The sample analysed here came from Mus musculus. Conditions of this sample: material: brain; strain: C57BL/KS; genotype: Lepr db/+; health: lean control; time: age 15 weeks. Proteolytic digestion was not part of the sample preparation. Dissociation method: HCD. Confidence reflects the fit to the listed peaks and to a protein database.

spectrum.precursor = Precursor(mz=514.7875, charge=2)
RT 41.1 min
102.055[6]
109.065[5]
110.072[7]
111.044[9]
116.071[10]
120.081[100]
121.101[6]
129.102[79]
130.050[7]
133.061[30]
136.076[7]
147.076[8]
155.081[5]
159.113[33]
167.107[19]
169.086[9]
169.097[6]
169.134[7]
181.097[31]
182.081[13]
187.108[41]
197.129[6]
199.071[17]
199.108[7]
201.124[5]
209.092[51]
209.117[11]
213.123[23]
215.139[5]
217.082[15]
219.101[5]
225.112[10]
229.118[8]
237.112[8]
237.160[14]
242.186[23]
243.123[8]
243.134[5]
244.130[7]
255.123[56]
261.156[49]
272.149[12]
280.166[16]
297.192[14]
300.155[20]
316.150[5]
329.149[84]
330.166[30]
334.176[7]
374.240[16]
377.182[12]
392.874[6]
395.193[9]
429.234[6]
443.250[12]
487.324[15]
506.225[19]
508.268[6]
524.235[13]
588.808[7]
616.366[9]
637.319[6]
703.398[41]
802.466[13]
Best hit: EPVSELLKN
Est. probability: 99%
Chemical formula: C45H77N11O16; Theoretical neutral mass: 1027.5550 Da; Precursor error: +5.3 ppm; Share of listed intensity explained: 28%; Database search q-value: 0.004; Source protein: Cathepsin D (Ctsd, P18242); Observed mass: 1027.560 Da
Assignments: 209.092 [b2-H2O]; 261.156 [y2]; 703.398 [y6]; 330.166 [int SEL]; 133.061 [y1]; 374.240 [y3]; 487.324 [y4]; 524.235 [b5-H2O]; 802.466 [y7]; 443.250 [int SELL]; 616.366 [y5]; 395.193 [b4-H2O]; 244.130 [y2-NH3]; 199.108 [a2]; 637.319 [b6-H2O]; 102.055 [a1]; 429.234 [int VSEL]; 316.150 [int VSE]